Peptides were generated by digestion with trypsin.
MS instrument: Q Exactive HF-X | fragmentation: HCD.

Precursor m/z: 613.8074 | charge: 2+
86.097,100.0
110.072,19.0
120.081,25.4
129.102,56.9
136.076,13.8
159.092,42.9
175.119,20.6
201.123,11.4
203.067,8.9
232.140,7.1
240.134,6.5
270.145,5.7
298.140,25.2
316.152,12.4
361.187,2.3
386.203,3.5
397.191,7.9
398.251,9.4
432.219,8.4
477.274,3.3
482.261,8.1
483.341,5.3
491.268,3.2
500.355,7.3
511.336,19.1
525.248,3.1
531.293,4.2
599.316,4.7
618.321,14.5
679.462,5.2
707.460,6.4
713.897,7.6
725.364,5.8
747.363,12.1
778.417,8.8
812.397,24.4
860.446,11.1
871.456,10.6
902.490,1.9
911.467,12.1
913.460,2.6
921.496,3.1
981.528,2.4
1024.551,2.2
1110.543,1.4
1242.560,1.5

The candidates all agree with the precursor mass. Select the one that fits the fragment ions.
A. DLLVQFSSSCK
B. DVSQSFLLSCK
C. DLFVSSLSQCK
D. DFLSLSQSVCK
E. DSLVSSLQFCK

E

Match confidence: near certain, 99%
Peak annotations: immonium L/I = 86.097, y1-H2O+ = 129.102, immonium F = 120.081, b3-H2O+ = 298.140, y7+ = 812.397, b3+ = 316.152, y8+ = 911.467, b2+ = 203.067, y3+ = 397.191, y6+ = 725.364, y4+ = 525.248, y9+ = 1024.551